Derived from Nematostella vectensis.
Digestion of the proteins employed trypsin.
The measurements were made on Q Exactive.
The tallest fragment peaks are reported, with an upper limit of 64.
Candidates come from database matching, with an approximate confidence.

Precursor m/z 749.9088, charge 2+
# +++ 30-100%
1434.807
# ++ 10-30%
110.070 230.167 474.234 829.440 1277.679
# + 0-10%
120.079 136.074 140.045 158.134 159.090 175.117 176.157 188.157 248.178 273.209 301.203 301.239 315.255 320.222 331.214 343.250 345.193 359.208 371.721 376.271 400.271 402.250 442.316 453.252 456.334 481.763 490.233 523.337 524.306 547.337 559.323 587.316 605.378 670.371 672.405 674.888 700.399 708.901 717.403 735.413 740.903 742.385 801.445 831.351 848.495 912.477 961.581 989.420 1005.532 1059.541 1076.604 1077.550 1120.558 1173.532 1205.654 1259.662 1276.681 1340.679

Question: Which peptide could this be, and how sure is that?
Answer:
1) [TMT6plex]-EDLLEM[Oxidation]FK[TMT6plex] 99%

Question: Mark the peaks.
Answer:
120.079 immonium F
230.167 cleaved tag
331.214 a(1)
359.208 b(1)
376.271 y(1)
474.234 b(2)
523.337 y(2)
559.323 a(3)
587.316 b(3)
670.371 y(3)
672.405 a(4)
700.399 b(4)
735.413 y(4)-64
740.903 parent-18^2
801.445 a(5)
829.440 b(5)
848.495 y(5)-64
912.477 b(6)-64
961.581 y(6)-64
1059.541 b(7)-64
1076.604 y(7)-64

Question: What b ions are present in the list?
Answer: b1, b2, b3, b4 and b5.

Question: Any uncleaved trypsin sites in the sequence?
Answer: No missed sites.